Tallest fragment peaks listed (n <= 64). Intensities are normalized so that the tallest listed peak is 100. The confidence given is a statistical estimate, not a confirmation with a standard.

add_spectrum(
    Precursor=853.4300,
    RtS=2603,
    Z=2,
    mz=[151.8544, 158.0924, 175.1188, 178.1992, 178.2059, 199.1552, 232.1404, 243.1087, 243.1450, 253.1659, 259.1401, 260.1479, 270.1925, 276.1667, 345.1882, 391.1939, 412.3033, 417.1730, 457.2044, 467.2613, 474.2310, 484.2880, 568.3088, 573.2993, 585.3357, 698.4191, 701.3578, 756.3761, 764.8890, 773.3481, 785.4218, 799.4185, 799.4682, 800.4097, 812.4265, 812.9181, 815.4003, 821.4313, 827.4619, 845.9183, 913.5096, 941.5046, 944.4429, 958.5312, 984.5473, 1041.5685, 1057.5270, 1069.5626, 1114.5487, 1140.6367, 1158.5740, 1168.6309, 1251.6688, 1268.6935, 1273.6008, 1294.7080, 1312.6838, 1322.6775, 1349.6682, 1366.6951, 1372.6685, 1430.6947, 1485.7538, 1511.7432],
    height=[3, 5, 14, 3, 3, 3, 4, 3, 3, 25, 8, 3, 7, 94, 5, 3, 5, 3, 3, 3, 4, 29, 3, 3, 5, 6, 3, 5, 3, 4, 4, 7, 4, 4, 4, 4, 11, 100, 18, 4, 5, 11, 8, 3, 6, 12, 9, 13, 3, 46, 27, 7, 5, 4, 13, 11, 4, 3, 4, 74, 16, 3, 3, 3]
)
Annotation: 175.1188 = y1, 276.1667 = y2, 391.1939 = y3, 270.1925 = b2, 484.2880 = b4, 585.3357 = b5, 698.4191 = b6, 827.4619 = b7, 941.5046 = b8, 1069.5626 = b9, 1168.6309 = b10, 1430.6947 = b12, 158.0924 = y1-NH3, 259.1401 = y2-NH3, 474.2310 = y4-CH4SO, 573.2993 = y5-CH4SO, 701.3578 = y6-CH4SO, 815.4003 = y7-CH4SO, 944.4429 = y8-CH4SO, 1057.5270 = y9-CH4SO, 1158.5740 = y10-CH4SO, 1273.6008 = y11-CH4SO, 1372.6685 = y12-CH4SO, 253.1659 = b2-NH3, 467.2613 = b4-NH3, 568.3088 = b5-NH3, 1251.6688 = b11-CH4SO, 1366.6951 = b12-CH4SO, 799.4682 = a7, 913.5096 = a8, 1041.5685 = a9, 1140.6367 = a10, 821.4313 = precursor-CH4SO^2
Candidate: IRVDTLENQVM[Oxidation]DTR (0.99)
Chemical formula: C69H120N22O26S | Monoisotopic mass: 1704.8465 Da | Error: -0.6 ppm | Matched intensity: 83% | Cleavages seen: 11 of 13 | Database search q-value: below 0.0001

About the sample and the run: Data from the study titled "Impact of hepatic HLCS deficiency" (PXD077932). The sample was sourced from Mus musculus. Sample details: run type: fraction series; material: liver; genotype: Hlcs floxed; time: 24 h fasted; tmt mix: eGFP-injected control and iCre-injected Hlcs liver knockout; fraction: 14. The peptides come from proteins digested with trypsin. The fragmentation method was HCD, and the measurements were made on Orbitrap Fusion Lumos.